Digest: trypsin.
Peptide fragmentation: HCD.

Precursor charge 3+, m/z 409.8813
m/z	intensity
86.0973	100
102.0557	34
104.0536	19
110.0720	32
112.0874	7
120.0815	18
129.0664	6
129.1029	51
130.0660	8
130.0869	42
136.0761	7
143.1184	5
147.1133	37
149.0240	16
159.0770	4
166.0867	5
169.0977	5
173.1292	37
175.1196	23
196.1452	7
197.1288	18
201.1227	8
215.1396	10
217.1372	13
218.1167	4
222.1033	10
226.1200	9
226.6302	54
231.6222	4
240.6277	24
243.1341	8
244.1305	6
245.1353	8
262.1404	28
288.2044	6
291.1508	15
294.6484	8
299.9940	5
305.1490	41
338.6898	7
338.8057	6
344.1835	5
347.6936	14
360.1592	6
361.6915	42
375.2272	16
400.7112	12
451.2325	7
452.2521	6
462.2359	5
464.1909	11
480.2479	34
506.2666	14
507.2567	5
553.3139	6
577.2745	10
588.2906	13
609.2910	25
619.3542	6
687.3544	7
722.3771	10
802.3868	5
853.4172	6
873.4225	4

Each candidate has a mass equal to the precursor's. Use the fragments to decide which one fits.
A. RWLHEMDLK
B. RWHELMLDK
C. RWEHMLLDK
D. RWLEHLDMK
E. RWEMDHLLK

B
The b and y ions that match come to 6 for A, 12 for B, 7 for C, 4 for D and 1 for E.

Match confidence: 99%
Annotation:
mz,ion
86.10,imm L/I
102.06,imm E
104.05,imm M
110.07,imm H
112.09,imm R-NH3
129.10,y1-H2O
130.09,y1-NH3
147.11,y1
215.14,internal-EL-CO
231.62,b3-H2O++
240.63,b3++
243.13,internal-EL
244.13,y2-H2O
262.14,y2
305.15,b4++
360.16,internal-MLD
361.69,b5++
375.23,y3
452.25,a3
462.24,b3-H2O
480.25,b3
506.27,y4
609.29,b4
619.35,y5
722.38,b5
853.42,b6